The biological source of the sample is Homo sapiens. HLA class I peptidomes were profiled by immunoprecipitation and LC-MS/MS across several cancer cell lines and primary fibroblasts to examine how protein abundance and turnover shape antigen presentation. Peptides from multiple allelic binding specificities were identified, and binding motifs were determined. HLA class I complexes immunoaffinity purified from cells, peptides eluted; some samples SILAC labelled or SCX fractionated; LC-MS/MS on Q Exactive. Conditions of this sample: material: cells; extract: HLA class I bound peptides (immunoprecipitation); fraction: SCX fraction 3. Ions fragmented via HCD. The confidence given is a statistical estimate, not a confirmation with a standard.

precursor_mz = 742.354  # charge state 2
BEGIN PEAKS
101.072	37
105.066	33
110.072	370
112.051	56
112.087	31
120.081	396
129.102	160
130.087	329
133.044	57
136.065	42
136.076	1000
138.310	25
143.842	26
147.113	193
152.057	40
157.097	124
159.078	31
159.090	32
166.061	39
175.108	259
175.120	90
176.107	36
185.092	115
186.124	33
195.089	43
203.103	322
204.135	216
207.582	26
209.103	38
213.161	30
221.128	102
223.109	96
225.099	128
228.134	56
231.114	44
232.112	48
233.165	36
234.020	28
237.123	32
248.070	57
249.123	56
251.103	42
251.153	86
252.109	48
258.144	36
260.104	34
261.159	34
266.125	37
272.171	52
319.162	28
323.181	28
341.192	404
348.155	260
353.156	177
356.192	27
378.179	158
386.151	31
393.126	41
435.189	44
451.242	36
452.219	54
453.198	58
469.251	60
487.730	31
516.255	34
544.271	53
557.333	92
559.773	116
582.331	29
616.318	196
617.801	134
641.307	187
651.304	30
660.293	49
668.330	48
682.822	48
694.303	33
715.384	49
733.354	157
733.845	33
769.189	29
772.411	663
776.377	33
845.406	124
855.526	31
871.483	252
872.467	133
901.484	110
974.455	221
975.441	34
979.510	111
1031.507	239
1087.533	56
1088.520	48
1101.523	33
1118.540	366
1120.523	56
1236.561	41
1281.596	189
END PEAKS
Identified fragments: imm Q = 101.07, imm H = 110.07, imm F = 120.08, y1-18 = 129.10, y1-17 = 130.09, imm C(cam) = 133.04, imm Y = 136.08, y1 = 147.11, VG internal = 157.10, a2 = 175.11, b2-18 = 185.09, y2-18 = 186.12, HG internal = 195.09, b2 = 203.10, y2 = 204.14, YS-28 internal = 223.11, C[Carbamidomethyl]V-28 internal = 232.11, SC[Carbamidomethyl] internal = 248.07, YS internal = 251.10, C[Carbamidomethyl]V internal = 260.10, QH internal = 266.13, y3-18 = 323.18, y3 = 341.19, b3-18 = 348.16, b4-18 = 435.19, y4-18 = 451.24, y4-17 = 452.22, b4 = 453.20, y4 = 469.25, y9(2+) = 516.26, y10(2+) = 559.77, y5 = 616.32, y11(2+) = 641.31, b12-18(2+) = 660.29, y12-18(2+) = 682.82, y6 = 715.38, precursor-18(2+) = 733.35, precursor-17(2+) = 733.85, y7 = 772.41, y8 = 871.48, y9 = 1031.51, y10-17 = 1101.52, y10 = 1118.54, y11 = 1281.60
Match: TTYSC[Carbamidomethyl]VGVFQHGK
Match probability: 99%
Elemental formula: C65H98N18O20S | Neutral mass: 1482.693 Da | Residues whose order the peaks leave open: none